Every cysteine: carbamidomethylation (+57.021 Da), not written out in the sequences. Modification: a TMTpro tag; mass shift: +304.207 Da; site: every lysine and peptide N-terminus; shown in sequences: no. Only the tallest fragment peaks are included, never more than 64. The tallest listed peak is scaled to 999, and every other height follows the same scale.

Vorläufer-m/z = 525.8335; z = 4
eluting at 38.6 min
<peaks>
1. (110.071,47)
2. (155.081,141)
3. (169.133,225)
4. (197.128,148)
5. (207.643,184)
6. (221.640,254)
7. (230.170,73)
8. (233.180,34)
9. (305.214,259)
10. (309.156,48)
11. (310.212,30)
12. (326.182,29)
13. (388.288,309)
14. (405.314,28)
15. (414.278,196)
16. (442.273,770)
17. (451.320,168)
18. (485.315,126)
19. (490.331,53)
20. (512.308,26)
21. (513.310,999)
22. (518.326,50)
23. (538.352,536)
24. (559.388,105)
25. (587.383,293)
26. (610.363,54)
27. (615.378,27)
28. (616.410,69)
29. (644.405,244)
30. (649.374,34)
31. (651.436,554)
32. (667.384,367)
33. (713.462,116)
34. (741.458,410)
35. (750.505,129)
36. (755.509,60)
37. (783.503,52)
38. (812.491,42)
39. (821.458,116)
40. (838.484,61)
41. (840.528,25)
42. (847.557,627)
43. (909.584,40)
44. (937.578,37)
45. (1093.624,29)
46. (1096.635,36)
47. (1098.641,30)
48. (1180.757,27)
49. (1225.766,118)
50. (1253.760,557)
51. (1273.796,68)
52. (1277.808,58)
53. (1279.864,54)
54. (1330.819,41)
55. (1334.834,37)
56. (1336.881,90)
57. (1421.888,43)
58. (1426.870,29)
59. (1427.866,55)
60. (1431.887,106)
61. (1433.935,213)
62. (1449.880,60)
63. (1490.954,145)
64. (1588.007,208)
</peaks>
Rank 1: HAPGPGKPVLSK (almost certain)
Molecular formula: C78[13C]21H165N19[15N]6O23
Calculated monoisotopic mass: 2099.3037 Da
Precursor mass error: +0.6 ppm
Intensity explained: 82%
Bond coverage: 11 of 11
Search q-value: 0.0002
Stretches of unproven order: none
Peak assignments: 513.31 [b2], 442.27 [b1], 847.56 [y5], 1253.76 [b7], 651.44 [y3], 538.35 [y2], 741.46 [PGPGK internal], 667.38 [b4], 587.38 [PGK internal], 305.21 [tag ion], 221.64 [b1 2+], 644.41 [GPGK internal], 169.13 [PV-CO internal], 1433.94 [y8], 1588.01 [y10], 414.28 [a1], 451.32 [y1], 197.13 [PV internal], 1490.95 [y9], 155.08 [PG internal], 750.51 [y4], 485.32 [a2], 1225.77 [a7], 821.46 [b6], 1336.88 [y7], 1449.88 [b9], 610.36 [b3], 1279.86 [y6], 490.33 [GK internal], 783.50 [PGKPV internal], 309.16 [PGPG internal], 110.07 [imm(H)], 1421.89 [a9], 649.37 [b4-H2O], 310.21 [PVL internal]

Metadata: The sample under study is from Rattus norvegicus. Conditions of this sample: material: hippocampus; time: young adult (8 weeks old at start); tmt mix: ethanol gavage and water gavage rats; fraction: 17. Protein digestion was performed with trypsin. The instrument in this experiment was Q Exactive HF.